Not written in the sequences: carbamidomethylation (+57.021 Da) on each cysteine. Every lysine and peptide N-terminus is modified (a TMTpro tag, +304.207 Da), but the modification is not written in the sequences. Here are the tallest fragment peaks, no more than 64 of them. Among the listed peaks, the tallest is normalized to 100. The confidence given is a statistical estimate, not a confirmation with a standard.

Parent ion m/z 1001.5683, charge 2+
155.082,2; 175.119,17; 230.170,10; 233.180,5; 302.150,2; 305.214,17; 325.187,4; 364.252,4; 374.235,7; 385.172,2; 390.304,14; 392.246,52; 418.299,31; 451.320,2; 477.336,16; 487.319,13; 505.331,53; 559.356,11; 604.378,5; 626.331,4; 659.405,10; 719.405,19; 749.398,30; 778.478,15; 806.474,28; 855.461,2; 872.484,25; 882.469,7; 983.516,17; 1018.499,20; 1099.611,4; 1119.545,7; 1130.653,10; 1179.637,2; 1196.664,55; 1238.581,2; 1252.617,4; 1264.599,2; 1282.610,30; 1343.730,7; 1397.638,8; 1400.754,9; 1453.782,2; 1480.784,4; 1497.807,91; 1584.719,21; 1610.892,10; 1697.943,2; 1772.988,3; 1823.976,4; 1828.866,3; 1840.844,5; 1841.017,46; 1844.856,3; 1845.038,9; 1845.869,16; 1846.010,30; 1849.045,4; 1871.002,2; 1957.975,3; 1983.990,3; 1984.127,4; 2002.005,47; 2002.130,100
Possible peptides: {"SLPGFPVQPSEALTVR": "99%"}
Molecular formula: C85[13C]7H149N21[15N]2O26 | Calculated mass: 2001.1220 Da | Precursor mass error: +0.0 ppm | Protein match: Acyl-CoA dehydrogenase family member 11 (ACAD11, A0A9F2KTS9) | Observed mass: 2001.122 Da
Fragment annotation: 2002.13 parent, 1497.81 y14, 1196.66 y11, 505.33 b2, 392.25 b1, 806.47 b5, 872.48 y8, 175.12 y1, 305.21 cleaved tag, 983.52 y9-NH3, 477.34 a2, 778.48 a5, 487.32 b2-H2O, 559.36 y5, 1610.89 y15, 1130.65 b8, 659.41 b4, 1400.75 y13, 1343.73 y12, 325.19 int. PVQ, 626.33 int. PGFPVQ, 364.25 a1, 1480.78 y14-NH3, 1099.61 y10, 302.15 int. PGF, 385.17 int. PSEA, 855.46 y8-NH3, 1179.64 y11-NH3, 155.08 int. PG

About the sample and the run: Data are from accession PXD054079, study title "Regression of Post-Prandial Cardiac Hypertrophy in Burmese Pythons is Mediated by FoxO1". The origin of the sample is Python bivittatus. Experimental condition: material: heart ventricle tissue; mixed: pooled feeding timepoints (TMT multiplex). enzyme=trypsin. The experiment used Q Exactive HF-X as its mass spectrometer. Where isotope peaks gave a fragment's charge, it was converted to its singly charged m/z.